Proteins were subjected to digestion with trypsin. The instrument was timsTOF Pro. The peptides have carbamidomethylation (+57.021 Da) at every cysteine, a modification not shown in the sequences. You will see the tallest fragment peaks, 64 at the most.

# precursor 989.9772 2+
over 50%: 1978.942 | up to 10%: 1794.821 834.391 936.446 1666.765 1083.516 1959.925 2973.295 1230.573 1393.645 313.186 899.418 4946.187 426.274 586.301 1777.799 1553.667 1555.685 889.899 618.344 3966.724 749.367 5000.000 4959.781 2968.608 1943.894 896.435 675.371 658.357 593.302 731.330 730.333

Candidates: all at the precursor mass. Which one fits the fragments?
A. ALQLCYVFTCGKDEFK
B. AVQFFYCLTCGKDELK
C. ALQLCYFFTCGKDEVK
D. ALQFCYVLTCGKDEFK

C, i.e. ALQLCYFFTCGKDEVK. Per candidate, the matched b and y ions number 9 for A, 1 for B, 14 for C and 3 for D.

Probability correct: 0.99
Fragment assignments:
ion	m/z
b3+	313.186
b4+	426.274
b5+	586.301
y5+	618.344
y6+	675.371
b6+	749.367
b7+	896.435
y8+	936.446
y9+	1083.516
y10+	1230.573
y11+	1393.645
y12+	1553.667
y13+	1666.765
y14-NH3+	1777.799
y14+	1794.821
prec+	1978.942